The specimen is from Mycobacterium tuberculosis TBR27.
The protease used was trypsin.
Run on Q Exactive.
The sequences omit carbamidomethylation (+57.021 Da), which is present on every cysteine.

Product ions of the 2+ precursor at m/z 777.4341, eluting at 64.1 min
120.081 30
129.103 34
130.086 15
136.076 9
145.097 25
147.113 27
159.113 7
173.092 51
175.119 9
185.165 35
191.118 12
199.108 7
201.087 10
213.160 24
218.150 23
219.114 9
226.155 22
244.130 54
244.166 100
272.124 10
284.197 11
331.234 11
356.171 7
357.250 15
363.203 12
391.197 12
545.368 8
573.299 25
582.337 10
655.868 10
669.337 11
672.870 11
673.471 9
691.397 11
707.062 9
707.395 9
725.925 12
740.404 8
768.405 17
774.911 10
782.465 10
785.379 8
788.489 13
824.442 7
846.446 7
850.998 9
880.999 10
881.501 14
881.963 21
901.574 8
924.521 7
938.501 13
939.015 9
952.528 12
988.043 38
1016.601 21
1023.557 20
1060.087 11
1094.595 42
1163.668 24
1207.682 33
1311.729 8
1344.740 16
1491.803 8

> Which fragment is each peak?
120.08 is F immonium, 129.10 is y1-H2O, 130.09 is y1-NH3, 145.10 is a2, 147.11 is y1, 173.09 is b2, 218.15 is y2, 244.13 is b3, 331.23 is y3, 363.20 is a4, 391.20 is b4, 545.37 is y5, 582.34 is y10++, 655.87 is y11++, 691.40 is y12++, 788.49 is y7, 901.57 is y8, 1016.60 is y9, 1163.67 is y10

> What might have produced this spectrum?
{"TAAFFDLDKTIIAK": "confident, 99%"}
Likely interfering peptide: VLAEAFHIAASGRPGAVLVDIPK [z=3] - 213.16 is b2, 244.17 is y2, 284.20 is b3, 357.25 is y3, 768.41 is b7, 881.50 is b8, 952.53 is b9, 1023.56 is b10